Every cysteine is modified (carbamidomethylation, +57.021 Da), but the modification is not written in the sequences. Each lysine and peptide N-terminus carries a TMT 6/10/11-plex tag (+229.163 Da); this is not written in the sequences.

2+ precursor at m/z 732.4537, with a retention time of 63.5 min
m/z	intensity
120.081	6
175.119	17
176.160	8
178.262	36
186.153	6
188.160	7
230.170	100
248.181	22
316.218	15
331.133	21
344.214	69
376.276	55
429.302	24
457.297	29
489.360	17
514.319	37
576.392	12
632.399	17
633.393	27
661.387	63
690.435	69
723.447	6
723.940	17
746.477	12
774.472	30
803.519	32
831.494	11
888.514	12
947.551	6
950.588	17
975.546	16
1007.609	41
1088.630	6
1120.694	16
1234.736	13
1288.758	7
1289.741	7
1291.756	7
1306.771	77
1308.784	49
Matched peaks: 376.28 is y1 +K, 489.36 is y2 +L, 576.39 is y3 +S, 690.44 is y5 +GG, 803.52 is y6 +I, 950.59 is y7 +F, 1007.61 is y8 +G, 1120.69 is y9 +L, 344.21 is b1 +N, 457.30 is b2 +L, 514.32 is b3 +G, 661.39 is b4 +F, 774.47 is b5 +I, 831.49 is b6 +G, 888.51 is b7 +G, 975.55 is b8 +S, 1088.63 is b9 +L, 316.22 is a1, 429.30 is a2, 633.39 is a4, 746.48 is a5, 947.55 is a8, 723.45 is precursor-H2O^2, 723.94 is precursor-NH3^2, 120.08 is immonium F, 230.17 is tag ion
Candidate peptides:
- NLGFIGGSLK, probability 99%
PTMs: only the fixed ones
Monoisotopic mass: 1462.8913 Da
Mass error: +1.0 ppm
Bonds covered: 9 of 9
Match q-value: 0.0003
Order taken from the database: none

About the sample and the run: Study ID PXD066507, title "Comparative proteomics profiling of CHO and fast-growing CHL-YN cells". Species: Cricetulus griseus. Experimental condition: tmt channels: CHO-K1-IgG cells, CHL-YN-IgG cells, lung tissue (triplicates); fraction: 23. The sample was digested using trypsin. Instrument used: Orbitrap Fusion Lumos. Fragmentation used: HCD.